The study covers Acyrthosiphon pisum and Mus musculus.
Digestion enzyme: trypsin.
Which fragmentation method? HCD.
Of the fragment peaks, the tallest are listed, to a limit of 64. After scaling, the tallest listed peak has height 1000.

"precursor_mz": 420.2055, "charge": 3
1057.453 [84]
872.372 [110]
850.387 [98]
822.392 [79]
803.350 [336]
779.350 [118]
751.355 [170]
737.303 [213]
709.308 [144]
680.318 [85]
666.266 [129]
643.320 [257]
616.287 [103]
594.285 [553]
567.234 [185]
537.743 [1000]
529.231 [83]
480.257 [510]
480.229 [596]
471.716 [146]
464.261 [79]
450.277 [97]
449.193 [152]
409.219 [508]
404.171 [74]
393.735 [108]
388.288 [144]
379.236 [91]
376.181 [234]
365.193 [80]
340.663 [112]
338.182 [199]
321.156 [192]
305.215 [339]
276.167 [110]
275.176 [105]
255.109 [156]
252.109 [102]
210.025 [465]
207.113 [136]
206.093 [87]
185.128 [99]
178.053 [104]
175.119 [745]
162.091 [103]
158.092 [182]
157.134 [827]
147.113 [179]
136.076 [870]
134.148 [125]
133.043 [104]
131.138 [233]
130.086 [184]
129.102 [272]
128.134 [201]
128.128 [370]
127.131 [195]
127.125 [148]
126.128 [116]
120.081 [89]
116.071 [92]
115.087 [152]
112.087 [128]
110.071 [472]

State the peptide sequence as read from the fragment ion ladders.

The precursor m/z of 420.2055 at charge 3+ translates to a neutral mass of 1257.595 Da.

y ladder, starting at 19.018 for water plus a proton, read from the C-terminus:
y1 175.119: +156.101 = R
y2 338.182: +163.063 = Y
y3 409.219: +71.037 = A
y4 480.257: +71.038 = A
y5 643.320: +163.063 = Y
y6 803.350: +160.030 = C(+57.02)
From the final y ion to the full peptide (MH+): 455.25 = a gap, not read here

Beginning at a proton (1.007), read the b ions from the N-terminus:
b2 185.128: +184.121 = a gap, perhaps A + L/I
b 616.287: +431.159 = a gap, not read here
b 779.350: +163.063 = Y
b 850.387: +71.037 = A
From the final b ion to the whole peptide (MH+ minus water): 390.20 = a gap, not read here

Across the two ladders, b 185.128 to the complement of y 803.350: 271.13 = a gap, perhaps D + R

So far the sequence reads [gap 184.121][gap 271.13]C[+57.0215]YAAYR, with masses in place of the unread parts.

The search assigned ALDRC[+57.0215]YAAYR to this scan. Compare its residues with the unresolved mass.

Gap 184.121 -> AL (184.121)
Gap 271.13 -> DR (271.128)
Peptide mass: 1257.592 Da (calculated).

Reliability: 0.99
Fragment matches: 112.087: Imm-R-NH3, 133.043: Imm-C(cam), 136.076: Imm-Y, 157.134: a2+, 158.092: y1-NH3+, 175.119: y1+, 185.128: b2+, 321.156: y2-NH3+, 338.182: y2+, 409.219: y3+, 471.716: y7-NH3++, 480.229: y7++, 480.257: y4+, 529.231: y8-NH3++, 537.743: y8++, 594.285: y9++, 616.287: b5+, 643.320: y5+, 751.355: a6+, 779.350: b6+, 803.350: y6+, 822.392: a7+, 850.387: b7+, 1057.453: y8-NH3+